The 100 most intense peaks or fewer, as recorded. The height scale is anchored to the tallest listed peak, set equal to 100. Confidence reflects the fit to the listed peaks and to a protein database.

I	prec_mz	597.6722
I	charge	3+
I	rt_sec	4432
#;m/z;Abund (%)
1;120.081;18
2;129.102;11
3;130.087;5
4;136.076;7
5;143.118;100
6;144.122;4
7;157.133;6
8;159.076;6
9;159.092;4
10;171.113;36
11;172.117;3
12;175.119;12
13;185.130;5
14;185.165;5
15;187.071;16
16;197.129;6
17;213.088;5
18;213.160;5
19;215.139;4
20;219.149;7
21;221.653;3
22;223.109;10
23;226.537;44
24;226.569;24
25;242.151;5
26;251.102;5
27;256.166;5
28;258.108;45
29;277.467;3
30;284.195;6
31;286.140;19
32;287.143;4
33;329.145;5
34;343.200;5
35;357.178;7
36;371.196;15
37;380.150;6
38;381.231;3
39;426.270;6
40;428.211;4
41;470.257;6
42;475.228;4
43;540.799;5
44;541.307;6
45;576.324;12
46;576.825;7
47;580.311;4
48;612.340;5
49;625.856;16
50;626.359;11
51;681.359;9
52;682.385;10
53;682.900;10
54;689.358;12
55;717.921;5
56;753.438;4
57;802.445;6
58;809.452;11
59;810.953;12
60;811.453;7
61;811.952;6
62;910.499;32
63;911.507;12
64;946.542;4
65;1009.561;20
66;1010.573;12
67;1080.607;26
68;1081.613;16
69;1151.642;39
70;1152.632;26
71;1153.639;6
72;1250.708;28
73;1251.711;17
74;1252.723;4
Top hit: AVDAAIVAAVTKTEYLR (confidence 99%)
Chemical formula: C80H135N21O25 | Precursor mass error: +0.5 ppm | Bonds covered: 13 of 16
Assigned peaks: 136.076 = immonium Y, 143.118 = a2, 144.122 = a2 13C, 157.133 = internal AI-CO, 159.076 = internal DA-CO, 171.113 = b2, 172.117 = b2 13C, 175.119 = y1, 185.130 = internal AI, 185.165 = internal IV-CO, 187.071 = internal DA, 213.160 = internal IV, 242.151 = internal VAA, 256.166 = internal AAI, 258.108 = internal DAA, 284.195 = internal AIV, 286.140 = b3, 287.143 = b3 13C, 343.200 = internal AAVT, 357.178 = b4, 371.196 = internal DAAI, 428.211 = b5, 540.799 = y9(2+), 576.324 = y10(2+), 576.825 = y10(2+) 13C, 580.311 = y4, 625.856 = y11(2+), 626.359 = y11(2+) 13C, 681.359 = y5, 717.921 = y13(2+), 753.438 = y14(2+), 802.445 = y15-NH3(2+), 809.452 = y6, 810.953 = y15(2+), 811.453 = y15(2+) 13C, 811.952 = y15(2+) 13C2, 910.499 = y7, 911.507 = y7 13C, 1009.561 = y8, 1010.573 = y8 13C, 1080.607 = y9, 1081.613 = y9 13C, 1151.642 = y10, 1250.708 = y11, 1251.711 = y11 13C, 1252.723 = y11 13C2

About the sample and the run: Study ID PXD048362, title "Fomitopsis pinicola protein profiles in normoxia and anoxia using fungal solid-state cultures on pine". organism=Fomitopsis pinicola. Proteins run briefly into SDS-PAGE, excised as a single band, trypsin digested; peptides analysed by LC-MS/MS on an Orbitrap (Q-Exactive HF / Exploris 480). Cleaved with trypsin. Instrument for these spectra: Orbitrap Exploris 480.